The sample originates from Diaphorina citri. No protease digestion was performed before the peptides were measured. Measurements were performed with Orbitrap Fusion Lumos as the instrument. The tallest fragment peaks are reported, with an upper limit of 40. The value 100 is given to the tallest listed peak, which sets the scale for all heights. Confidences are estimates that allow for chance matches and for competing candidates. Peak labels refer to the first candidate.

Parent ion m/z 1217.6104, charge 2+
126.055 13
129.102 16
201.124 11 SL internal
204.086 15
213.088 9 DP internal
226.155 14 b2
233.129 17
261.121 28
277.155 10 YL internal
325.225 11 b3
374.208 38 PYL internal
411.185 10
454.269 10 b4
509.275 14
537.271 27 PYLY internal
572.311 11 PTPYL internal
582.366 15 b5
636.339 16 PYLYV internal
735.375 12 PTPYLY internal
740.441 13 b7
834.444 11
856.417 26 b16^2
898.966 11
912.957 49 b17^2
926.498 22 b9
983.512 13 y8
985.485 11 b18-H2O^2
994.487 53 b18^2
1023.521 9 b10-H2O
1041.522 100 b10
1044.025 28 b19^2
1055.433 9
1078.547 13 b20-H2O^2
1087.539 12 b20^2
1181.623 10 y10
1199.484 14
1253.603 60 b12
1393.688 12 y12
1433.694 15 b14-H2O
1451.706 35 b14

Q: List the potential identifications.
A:
* PKVEKSAGEDPDPTPYLYVSLE	0.99